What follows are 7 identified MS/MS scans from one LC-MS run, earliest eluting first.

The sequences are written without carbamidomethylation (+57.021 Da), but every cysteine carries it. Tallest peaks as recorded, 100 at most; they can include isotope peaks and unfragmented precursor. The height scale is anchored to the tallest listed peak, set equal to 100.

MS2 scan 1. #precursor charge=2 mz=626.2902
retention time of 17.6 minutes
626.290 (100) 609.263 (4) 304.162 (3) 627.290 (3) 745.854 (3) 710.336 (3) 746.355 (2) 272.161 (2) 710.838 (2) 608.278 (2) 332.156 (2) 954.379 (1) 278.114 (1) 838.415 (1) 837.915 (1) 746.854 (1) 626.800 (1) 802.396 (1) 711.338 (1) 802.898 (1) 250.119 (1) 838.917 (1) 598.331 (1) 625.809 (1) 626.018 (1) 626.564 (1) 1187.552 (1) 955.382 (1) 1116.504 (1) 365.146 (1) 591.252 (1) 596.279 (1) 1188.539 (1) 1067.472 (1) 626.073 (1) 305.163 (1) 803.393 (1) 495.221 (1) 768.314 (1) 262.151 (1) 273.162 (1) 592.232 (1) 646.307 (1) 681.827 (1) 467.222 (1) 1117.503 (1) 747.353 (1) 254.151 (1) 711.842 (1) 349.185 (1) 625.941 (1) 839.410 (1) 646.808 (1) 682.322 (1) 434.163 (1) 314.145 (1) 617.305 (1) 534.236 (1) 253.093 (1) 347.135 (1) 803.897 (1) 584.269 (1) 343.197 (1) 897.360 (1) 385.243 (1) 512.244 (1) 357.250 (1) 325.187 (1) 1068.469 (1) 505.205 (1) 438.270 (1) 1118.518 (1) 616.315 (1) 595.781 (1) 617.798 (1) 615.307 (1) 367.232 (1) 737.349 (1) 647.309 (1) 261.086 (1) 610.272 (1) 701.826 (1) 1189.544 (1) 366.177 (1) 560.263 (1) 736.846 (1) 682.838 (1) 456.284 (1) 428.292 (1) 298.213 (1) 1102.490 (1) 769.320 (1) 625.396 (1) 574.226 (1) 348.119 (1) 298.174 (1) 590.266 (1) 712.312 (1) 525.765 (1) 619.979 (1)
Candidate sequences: {"ALIGEGEDYRE": "very likely"}
Chemical formula: C53H82N14O21
Order not fixed by the main ion series: A1-L2, G6-D8, R10-E11
Fragment matches: 298.213: b3, 304.162: y2, 305.163: y2 13C, 467.222: y3, 534.236: y9++, 768.314: y6, 769.320: y6 13C, 897.360: y7, 954.379: y8, 955.382: y8 13C, 1067.472: y9, 1068.469: y9 13C

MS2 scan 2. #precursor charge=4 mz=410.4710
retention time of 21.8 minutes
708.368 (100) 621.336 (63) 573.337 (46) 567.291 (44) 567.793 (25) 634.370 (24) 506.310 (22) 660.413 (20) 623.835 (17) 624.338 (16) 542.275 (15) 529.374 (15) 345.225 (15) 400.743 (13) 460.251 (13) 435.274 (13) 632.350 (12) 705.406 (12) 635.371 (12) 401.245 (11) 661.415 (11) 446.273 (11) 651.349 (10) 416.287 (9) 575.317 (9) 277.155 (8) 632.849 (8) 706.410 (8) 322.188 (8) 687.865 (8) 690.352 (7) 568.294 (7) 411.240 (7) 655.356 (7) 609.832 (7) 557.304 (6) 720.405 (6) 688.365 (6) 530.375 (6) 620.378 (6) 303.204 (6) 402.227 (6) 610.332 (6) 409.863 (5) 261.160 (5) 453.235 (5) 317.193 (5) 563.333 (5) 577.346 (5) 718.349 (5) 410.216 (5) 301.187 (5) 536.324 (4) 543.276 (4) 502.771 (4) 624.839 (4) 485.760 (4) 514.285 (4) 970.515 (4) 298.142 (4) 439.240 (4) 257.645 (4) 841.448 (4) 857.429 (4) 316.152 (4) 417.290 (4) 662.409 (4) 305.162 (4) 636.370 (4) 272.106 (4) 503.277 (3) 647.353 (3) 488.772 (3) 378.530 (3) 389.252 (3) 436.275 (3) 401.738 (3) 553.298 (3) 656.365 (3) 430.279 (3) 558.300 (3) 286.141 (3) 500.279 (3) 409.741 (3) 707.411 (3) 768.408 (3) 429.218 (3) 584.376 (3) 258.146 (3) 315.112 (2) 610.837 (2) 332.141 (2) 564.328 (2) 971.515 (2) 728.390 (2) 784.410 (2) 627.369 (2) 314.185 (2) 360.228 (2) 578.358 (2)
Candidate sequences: {"YLEKPHHVEIQVF": "very likely"}
Chemical formula: C78H115N19O20
Order not fixed by the main ion series: Y1-L2, E3-K4, P5-H6, V12-F13
Fragment matches: 277.155: b2, 378.530: b9+++, 453.235: b7++, 502.771: b8++, 503.277: b8++ 13C, 553.298: y9++, 567.291: b9++, 567.793: b9++ 13C, 568.294: b9++ 13C2, 623.835: b10++, 624.338: b10++ 13C, 624.839: b10++ 13C2, 687.865: b11++, 688.365: b11++ 13C, 728.390: b12-H2O++, 768.408: b6

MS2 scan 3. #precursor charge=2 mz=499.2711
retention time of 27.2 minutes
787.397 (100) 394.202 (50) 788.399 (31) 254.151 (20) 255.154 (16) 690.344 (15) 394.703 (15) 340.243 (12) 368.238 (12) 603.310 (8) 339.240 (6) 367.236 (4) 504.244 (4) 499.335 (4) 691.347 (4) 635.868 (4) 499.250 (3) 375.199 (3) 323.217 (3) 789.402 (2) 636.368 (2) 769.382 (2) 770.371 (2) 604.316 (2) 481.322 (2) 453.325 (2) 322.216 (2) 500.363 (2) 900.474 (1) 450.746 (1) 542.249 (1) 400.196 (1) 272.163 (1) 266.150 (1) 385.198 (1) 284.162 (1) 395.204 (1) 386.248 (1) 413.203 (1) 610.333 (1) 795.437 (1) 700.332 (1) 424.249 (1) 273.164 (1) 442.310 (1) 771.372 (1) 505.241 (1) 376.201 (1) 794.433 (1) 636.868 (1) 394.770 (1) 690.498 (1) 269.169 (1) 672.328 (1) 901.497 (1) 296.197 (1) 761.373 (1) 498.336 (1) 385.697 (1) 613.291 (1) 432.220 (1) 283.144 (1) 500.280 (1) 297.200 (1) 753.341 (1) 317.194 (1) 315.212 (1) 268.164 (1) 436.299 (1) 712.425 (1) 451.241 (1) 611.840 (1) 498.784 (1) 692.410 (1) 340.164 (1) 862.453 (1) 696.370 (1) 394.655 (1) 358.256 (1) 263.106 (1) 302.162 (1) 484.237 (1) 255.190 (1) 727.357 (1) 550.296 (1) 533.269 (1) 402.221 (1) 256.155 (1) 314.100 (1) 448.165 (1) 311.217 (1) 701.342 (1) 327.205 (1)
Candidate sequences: {"PIPSVEEAR": "near certain"}
Chemical formula: C43H72N12O15
Order not fixed by the main ion series: E7-R9
Fragment matches: 266.150: internal PSV-H2O, 284.162: internal PSV, 302.162: y5++, 375.199: y3, 376.201: y3 13C, 385.198: y7-H2O++, 385.697: y7-H2O++ 13C, 394.202: y7++, 394.703: y7++ 13C, 395.204: y7++ 13C2, 413.203: internal PSVE, 450.746: y8++, 504.244: y4, 542.249: internal PSVEE, 603.310: y5, 604.316: y5 13C, 672.328: y6-H2O, 690.344: y6, 691.347: y6 13C, 769.382: y7-H2O, 770.371: y7-NH3, 771.372: y7-NH3 13C, 787.397: y7, 788.399: y7 13C, 789.402: y7 13C2, 900.474: y8

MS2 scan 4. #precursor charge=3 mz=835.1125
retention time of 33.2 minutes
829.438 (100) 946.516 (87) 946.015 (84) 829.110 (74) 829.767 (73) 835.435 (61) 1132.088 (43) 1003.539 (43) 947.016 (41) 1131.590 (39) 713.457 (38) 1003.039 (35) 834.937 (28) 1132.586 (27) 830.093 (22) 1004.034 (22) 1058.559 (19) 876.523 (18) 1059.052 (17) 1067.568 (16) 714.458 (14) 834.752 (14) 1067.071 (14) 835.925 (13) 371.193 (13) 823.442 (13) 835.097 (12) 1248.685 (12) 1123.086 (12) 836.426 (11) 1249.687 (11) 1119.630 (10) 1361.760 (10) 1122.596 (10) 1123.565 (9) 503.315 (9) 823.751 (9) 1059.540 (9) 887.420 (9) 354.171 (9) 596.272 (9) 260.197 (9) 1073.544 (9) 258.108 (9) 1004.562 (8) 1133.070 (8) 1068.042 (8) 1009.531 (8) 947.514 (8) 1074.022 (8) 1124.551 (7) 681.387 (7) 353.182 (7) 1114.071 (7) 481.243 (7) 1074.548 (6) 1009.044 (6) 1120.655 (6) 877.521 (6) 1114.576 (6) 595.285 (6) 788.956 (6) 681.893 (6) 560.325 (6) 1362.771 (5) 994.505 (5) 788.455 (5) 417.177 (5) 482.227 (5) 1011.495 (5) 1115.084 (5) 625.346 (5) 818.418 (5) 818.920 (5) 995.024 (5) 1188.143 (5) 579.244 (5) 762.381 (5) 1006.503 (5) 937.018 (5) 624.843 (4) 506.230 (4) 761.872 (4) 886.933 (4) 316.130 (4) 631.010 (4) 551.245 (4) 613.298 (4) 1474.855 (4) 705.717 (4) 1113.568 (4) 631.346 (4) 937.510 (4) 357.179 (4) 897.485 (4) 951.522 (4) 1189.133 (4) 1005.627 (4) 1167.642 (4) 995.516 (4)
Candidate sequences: {"QIEQNPW(diox)TLLEDKYPIGSVIK": "very likely"}
Chemical formula: C114H179N27O36
Order not fixed by the main ion series: D12-K13, P15-I16, G17-V19, I20-K21
Fragment matches: 258.108: internal EQ, 260.197: y2, 316.130: internal PW(diox), 353.182: b3-H2O, 354.171: b3-NH3, 371.193: b3, 417.177: internal PW(diox)T, 481.243: b4-H2O, 482.227: b4-NH3, 503.315: y5, 560.325: y10++, 595.285: b5-H2O, 596.272: b5-NH3, 613.298: b5, 624.843: y11++, 625.346: y11++ 13C, 681.387: y12++, 681.893: y12++ 13C, 713.457: y7, 714.458: y7 13C, 788.455: y14++, 788.956: y14++ 13C, 829.110: prec-H2O+++, 829.438: prec-H2O+++ 13C, 829.767: prec-H2O+++ 13C2, 876.523: y8, 877.521: y8 13C, 886.933: b14-H2O++, 887.420: b14-NH3++, 897.485: y15++, 937.018: y16-H2O++, 946.015: y16++, 946.516: y16++ 13C, 947.016: y16++ 13C2, 947.514: y16++ 13C3, 1003.039: y17++, 1003.539: y17++ 13C, 1004.034: y17++ 13C2, 1058.559: y18-NH3++, 1059.052: y18-NH3++ 13C, 1067.071: y18++, 1067.568: y18++ 13C, 1113.568: b19-H2O++, 1114.071: b19-H2O++ 13C, 1114.576: b19-H2O++ 13C2, 1115.084: b19-H2O++ 13C3, 1119.630: y10, 1122.596: y19-H2O++, 1124.551: b9-H2O, 1131.590: y19++, 1132.088: y19++ 13C, 1132.586: y19++ 13C2, 1188.143: y20++, 1248.685: y11, 1249.687: y11 13C, 1361.760: y12, 1362.771: y12 13C, 1474.855: y13

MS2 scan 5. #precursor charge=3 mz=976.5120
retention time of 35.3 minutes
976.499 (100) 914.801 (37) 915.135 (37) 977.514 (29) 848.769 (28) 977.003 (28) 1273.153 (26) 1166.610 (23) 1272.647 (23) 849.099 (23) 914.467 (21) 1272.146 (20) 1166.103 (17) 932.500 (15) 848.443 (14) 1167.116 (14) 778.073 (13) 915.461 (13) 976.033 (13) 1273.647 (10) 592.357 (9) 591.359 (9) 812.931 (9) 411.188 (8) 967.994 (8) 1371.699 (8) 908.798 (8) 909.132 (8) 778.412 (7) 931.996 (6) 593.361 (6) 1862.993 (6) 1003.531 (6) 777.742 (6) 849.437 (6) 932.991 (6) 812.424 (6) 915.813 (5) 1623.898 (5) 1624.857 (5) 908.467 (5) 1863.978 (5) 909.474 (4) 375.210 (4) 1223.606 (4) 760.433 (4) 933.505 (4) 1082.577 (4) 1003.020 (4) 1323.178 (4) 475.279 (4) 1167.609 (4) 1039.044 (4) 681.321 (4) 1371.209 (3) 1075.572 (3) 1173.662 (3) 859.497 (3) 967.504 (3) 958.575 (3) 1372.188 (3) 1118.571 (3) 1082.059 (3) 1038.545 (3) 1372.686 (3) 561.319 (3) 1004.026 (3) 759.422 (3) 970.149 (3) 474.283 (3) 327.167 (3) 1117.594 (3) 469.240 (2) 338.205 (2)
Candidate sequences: {"ALPTPDPASAAAPAAPHSEVEATLVSLWR as its M+2 isotope": "near certain"}
Chemical formula: C131H205N35O41
Order not fixed by the main ion series: A1-L2, P3-T4, P13-S18, V20-V25, L27-R29
Fragment matches: 327.167: internal PASA, 411.188: internal PTPD, 469.240: internal PASAAA, 474.283: y3, 561.319: y4, 812.424: b18++, 812.931: b18++ 13C, 914.467: y27+++, 914.801: y27+++ 13C, 915.135: y27+++ 13C2, 931.996: y17++, 932.500: y17++ 13C, 967.504: y18++, 970.149: prec-NH3+++, 1003.020: y19++, 1038.545: y20++, 1039.044: y20++ 13C, 1082.059: y21++, 1117.594: y22++, 1166.103: y23++, 1166.610: y23++ 13C, 1167.116: y23++ 13C2, 1167.609: y23++ 13C3, 1173.662: y10, 1223.606: y24++, 1272.146: y25++, 1272.647: y25++ 13C, 1273.153: y25++ 13C2, 1273.647: y25++ 13C3, 1371.209: y27++, 1371.699: y12-H2O, 1862.993: y17

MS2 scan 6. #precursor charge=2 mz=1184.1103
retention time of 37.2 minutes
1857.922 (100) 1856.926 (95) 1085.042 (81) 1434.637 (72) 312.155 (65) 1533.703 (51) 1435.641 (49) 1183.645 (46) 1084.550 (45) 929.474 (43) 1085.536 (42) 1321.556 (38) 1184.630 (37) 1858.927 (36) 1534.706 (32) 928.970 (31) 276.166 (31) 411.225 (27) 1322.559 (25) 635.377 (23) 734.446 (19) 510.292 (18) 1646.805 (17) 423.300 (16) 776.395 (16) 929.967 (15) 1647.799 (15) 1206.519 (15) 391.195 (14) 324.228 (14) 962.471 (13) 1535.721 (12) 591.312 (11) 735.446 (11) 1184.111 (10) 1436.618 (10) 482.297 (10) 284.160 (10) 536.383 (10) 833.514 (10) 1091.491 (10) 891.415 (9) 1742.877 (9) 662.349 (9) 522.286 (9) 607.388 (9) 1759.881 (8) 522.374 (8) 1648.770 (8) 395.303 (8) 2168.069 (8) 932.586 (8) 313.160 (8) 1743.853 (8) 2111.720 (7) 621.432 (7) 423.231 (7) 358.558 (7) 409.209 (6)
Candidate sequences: {"VVPDVPLLVIDDEADNASIDTR as its M+1 isotope": "near certain"}
Chemical formula: C102H168N26O38
Order not fixed by the main ion series: P3-D4, S18-I19, T21-R22
Fragment matches: 276.166: y2, 312.155: internal VPD, 313.160: internal VPD 13C, 324.228: internal PLL, 391.195: y3, 409.209: internal PDVP, 411.225: b4, 423.300: internal VPLL, 482.297: a5, 510.292: b5, 536.383: internal PLLVI, 591.312: y5, 635.377: internal PDVPLL, 662.349: y6, 776.395: y7, 833.514: b8, 891.415: y8, 928.970: y17++, 929.474: y17++ 13C, 932.586: b9, 962.471: y9, 1084.550: y20++, 1091.491: y10, 1206.519: y11, 1321.556: y12, 1322.559: y12 13C, 1434.637: y13, 1435.641: y13 13C, 1533.703: y14, 1534.706: y14 13C, 1535.721: y14 13C2, 1646.805: y15, 1647.799: y15 13C, 1742.877: y16-NH3, 1759.881: y16, 1856.926: y17, 1857.922: y17 13C, 1858.927: y17 13C2, 2168.069: y20

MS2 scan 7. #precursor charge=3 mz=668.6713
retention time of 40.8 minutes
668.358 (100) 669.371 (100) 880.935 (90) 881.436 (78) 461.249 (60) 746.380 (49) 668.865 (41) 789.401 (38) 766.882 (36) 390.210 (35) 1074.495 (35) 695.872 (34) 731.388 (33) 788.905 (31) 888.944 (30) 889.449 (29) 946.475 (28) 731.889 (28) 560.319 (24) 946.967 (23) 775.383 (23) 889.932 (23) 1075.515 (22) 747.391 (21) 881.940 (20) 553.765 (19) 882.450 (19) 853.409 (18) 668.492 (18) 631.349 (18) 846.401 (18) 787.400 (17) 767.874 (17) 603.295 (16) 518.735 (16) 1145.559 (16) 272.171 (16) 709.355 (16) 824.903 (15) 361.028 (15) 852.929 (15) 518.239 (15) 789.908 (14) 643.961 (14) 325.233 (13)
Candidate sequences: {"LDAQDAPLLDALDAVAASGR and a sodium ion in place of a proton (+21.982 Da), position not fixed by the fragments": "very likely"}
Fragment matches: 390.210: y4, 461.249: y5, 560.319: y6, 631.349: y7, 695.872: y14++, 731.388: y15++, 731.889: y15++ 13C, 746.380: y8, 788.905: y16++, 789.401: y16++ 13C, 789.908: y16++ 13C2, 852.929: y17++, 1074.495: b10, 1145.559: b11

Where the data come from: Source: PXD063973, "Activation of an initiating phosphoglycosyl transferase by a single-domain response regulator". The analysed material came from Myxococcus xanthus DK 1622. Peptides were generated by digestion with trypsin. Run on Orbitrap Exploris 480, fragmented with HCD.